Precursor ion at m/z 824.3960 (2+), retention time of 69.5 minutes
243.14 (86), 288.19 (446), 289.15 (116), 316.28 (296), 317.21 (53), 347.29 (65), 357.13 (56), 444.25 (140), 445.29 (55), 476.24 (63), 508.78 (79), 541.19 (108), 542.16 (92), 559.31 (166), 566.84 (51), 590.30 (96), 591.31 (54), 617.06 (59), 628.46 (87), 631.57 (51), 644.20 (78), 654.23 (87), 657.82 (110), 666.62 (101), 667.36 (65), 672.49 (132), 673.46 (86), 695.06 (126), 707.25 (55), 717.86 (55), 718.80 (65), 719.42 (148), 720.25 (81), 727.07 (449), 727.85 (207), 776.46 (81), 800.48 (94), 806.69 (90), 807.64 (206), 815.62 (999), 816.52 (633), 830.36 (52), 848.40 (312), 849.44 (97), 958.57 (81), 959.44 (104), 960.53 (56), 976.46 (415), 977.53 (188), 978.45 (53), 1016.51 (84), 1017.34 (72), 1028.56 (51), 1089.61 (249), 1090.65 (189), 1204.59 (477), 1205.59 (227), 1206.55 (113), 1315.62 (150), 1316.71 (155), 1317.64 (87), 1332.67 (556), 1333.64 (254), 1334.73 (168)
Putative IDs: {"W(ox)LQDLQEENESLK": "moderate, 75%", "something else": "very low, 25%"}
Neutral mass: 1646.777 Da
Explained peaks:
| m/z | ion |
|---|---|
| 243.14 | y(2)-NH3 |
| 288.19 | a(2) |
| 316.28 | b(2) |
| 347.29 | y(3) |
| 444.25 | b(3) |
| 445.29 | b(3) iso1 |
| 476.24 | y(4) |
| 541.19 | b(4)-H2O |
| 559.31 | b(4) |
| 590.30 | y(5) |
| 657.82 | y(11)-H2O^2 |
| 672.49 | b(5) |
| 719.42 | y(6) |
| 720.25 | y(6) iso1 |
| 800.48 | b(6) |
| 815.62 | precursor-H2O^2 |
| 830.36 | y(7)-H2O |
| 848.40 | y(7) |
| 849.44 | y(7) iso1 |
| 958.57 | y(8)-H2O |
| 959.44 | y(8)-NH3 |
| 960.53 | y(8)-NH3 iso1 |
| 976.46 | y(8) |
| 977.53 | y(8) iso1 |
| 1089.61 | y(9) |
| 1090.65 | y(9) iso1 |
| 1204.59 | y(10) |
| 1205.59 | y(10) iso1 |
| 1315.62 | y(11)-NH3 |
| 1316.71 | y(11)-NH3 iso1 |
| 1332.67 | y(11) |
| 1333.64 | y(11) iso1 |

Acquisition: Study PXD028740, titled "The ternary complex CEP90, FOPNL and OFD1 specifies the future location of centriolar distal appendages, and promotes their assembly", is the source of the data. Derived from Homo sapiens. Sample details: strain: HEK293 Flp-In T-REx; material: centrosome-nucleus complexes; extract: streptavidin pull-down (BioID). The sample was digested using trypsin. Precursors were fragmented using CID; instrument: Orbitrap Fusion. The fragment scans are low resolution (about ±0.5 m/z).